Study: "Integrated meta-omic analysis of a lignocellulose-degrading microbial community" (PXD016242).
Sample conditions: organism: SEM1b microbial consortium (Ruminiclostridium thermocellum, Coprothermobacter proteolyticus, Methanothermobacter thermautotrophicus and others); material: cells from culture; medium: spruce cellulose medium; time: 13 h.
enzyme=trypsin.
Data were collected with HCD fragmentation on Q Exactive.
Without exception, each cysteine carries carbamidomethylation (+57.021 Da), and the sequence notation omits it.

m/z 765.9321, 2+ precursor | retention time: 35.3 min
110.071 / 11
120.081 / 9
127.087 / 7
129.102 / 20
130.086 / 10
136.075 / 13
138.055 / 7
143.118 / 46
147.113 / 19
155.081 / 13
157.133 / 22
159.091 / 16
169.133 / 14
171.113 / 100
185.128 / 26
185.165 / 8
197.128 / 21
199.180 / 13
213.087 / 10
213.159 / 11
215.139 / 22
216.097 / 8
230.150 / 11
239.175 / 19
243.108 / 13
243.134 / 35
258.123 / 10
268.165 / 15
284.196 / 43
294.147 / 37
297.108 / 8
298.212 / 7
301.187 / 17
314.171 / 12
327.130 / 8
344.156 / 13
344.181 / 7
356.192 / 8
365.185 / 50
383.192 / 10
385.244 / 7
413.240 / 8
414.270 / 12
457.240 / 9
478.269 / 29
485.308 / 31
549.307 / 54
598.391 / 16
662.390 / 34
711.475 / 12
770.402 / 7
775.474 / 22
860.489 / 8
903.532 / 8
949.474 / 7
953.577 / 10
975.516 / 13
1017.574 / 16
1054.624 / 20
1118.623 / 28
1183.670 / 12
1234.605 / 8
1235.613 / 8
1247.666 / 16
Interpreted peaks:
y1+ +K: 147.113
y2+ +M[+15.9949]: 294.147
y3+ +A: 365.185
y4+ +L: 478.269
y5+ +A: 549.307
y6+ +I: 662.390
y7+ +L: 775.474
y8+ +Q: 903.532
y9+ +N: 1017.574
y10+ +T: 1118.623
y11+ +E: 1247.666
b2+ +VA: 171.113
b3+ +L: 284.196
b4+ +E: 413.240
y1-H2O+: 129.102
y1-NH3+: 130.086
y2-CH4SO+: 230.150
y3-CH4SO+: 301.187
y4-CH4SO+: 414.270
y5-CH4SO+: 485.308
y6-CH4SO+: 598.391
y7-CH4SO+: 711.475
y9-CH4SO+: 953.577
y10-CH4SO+: 1054.624
y11-CH4SO+: 1183.670
a2+: 143.118
a4+: 385.244
AL-CO internal: 157.133
AL internal: 185.128
LE-CO internal: 215.139
TN internal: 216.097
NQ internal: 243.108
LE internal: 243.134
LIA internal: 298.212
ALE internal: 314.171
TNQ internal: 344.156
LET internal: 344.181
NQL internal: 356.192
TNQL internal: 457.240
Putative peptide: VALETNQLIALAM[+15.9949]K
Confidence: 99%
Modifications: oxidation on M13 | Share of listed intensity explained: 76% | Bonds covered: 12 of 13 | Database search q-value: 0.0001 | Protein's organism: Coprothermobacter proteolyticus | Neutral mass: 1529.850 Da | Residues the ladder does not order: V1-A2